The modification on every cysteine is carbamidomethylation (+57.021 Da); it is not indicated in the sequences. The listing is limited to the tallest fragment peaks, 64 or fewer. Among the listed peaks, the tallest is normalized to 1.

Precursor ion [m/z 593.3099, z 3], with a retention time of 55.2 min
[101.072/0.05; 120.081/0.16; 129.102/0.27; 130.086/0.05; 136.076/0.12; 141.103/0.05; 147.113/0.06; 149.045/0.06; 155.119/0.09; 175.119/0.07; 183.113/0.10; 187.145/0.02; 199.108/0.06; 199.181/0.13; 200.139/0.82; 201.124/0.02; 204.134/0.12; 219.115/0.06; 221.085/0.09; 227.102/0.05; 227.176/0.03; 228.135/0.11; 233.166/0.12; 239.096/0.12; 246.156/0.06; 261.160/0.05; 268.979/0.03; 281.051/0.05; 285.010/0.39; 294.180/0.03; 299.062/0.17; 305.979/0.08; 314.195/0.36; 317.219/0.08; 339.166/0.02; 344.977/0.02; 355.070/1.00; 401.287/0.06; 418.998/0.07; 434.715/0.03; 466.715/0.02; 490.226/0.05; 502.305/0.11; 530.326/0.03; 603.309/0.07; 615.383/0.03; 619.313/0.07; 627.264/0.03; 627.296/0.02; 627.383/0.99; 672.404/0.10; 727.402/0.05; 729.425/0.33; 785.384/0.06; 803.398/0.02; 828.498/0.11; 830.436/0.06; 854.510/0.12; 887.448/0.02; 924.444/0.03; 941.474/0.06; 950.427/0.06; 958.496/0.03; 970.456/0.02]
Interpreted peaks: 101.072 = imm Q, 120.081 = imm F, 129.102 = y1-H2O, 130.086 = y1-NH3, 147.113 = y1, 204.134 = y2, 228.135 = int GGI, 233.166 = a2, 261.160 = b2, 317.219 = y3, 466.715 = b8-H2O(2+), 502.305 = y5, 615.383 = y6, 619.313 = b5, 672.404 = y7, 729.425 = y8, 785.384 = b7-H2O, 803.398 = b7, 828.498 = y9, 950.427 = b8, 958.496 = y10-NH3
Sequence: LFKDDPSM[+15.9949]VGGIGQIGK
Conf.: near certain
Other possibilities: none
Formula: C78H128N20O25S | Monoisotopic mass: 1776.9080 Da | Bond coverage: 11 of 16 | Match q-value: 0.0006 | Organism: Clostridioides difficile | Neutral mass: 1776.908 Da

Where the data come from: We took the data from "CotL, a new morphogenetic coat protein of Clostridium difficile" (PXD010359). The material is from Clostridioides difficile 630. Conditions of this sample: strain: 630; material: spores; extract: total spore proteins, urea 8 M. Cleaved with trypsin. The instrument in this experiment was Q Exactive HF; ions were fragmented by HCD.